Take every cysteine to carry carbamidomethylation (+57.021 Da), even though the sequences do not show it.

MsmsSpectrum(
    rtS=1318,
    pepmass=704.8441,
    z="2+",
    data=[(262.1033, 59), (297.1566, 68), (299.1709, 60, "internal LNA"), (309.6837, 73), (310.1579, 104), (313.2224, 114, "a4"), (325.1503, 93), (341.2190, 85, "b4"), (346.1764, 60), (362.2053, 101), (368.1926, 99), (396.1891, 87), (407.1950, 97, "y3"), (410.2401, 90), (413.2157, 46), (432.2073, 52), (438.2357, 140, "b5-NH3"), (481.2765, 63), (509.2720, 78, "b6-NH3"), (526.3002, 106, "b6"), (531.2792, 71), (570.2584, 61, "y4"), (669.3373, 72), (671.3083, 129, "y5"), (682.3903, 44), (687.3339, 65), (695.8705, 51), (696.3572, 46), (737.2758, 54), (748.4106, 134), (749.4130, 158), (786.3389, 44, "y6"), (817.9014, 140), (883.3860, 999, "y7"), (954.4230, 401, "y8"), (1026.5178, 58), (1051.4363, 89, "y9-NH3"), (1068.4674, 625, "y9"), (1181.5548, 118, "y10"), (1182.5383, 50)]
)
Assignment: GGLLNAPDTYMEK
Match confidence: confident
Theoretical neutral mass: 1407.6704 Da; Matched intensity: 62%; Bonds covered: 8 of 12; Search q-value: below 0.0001

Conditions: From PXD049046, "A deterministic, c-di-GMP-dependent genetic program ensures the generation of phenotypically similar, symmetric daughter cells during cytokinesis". This one is from Myxococcus xanthus. The digesting enzyme was trypsin. Fragment spectra were generated by HCD and measured on Orbitrap Exploris 480.